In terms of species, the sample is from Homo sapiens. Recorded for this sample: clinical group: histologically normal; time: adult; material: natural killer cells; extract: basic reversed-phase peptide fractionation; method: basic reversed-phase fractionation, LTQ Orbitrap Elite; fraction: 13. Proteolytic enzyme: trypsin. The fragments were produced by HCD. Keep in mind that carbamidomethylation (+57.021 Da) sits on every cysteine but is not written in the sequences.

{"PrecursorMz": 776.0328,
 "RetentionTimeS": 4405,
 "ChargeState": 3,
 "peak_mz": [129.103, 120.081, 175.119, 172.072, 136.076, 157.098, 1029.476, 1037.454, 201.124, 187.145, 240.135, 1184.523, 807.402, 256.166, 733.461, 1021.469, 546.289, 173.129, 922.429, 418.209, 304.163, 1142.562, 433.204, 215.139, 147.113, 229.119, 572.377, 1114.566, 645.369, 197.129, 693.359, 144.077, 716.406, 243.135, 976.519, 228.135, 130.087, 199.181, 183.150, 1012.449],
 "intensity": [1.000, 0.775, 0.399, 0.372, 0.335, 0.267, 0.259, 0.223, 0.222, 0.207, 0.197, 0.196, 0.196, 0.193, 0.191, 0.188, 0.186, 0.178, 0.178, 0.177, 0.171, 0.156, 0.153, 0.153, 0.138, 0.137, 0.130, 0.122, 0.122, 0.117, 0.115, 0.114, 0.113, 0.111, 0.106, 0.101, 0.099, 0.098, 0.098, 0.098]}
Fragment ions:
120.081: imm(F)
144.077: a1
172.072: b1
175.119: y1
215.139: int IE-CO
243.135: int IE
304.163: y2
433.204: y3
546.289: y4
693.359: y5
807.402: y6
922.429: y7
1012.449: b9-NH3
1021.469: y17 2+
1029.476: b9
1037.454: y8
1114.566: a10
1142.562: b10
1184.523: y9
Plausible peptides:
* [Carbamyl]-QLPFRGDDGIFDDNFIEER | very high
Modifications: carbamylation on the N-terminus; Calculated mass: 2325.0662 Da; Share of listed intensity explained: 50%; Bond coverage: 12 of 18; Protein match: Sorting nexin-3 (SNX3, O60493); Position in protein: 100-118; Species: Homo sapiens; Neutral mass: 2325.077 Da; Stretches of unproven order: P3-G9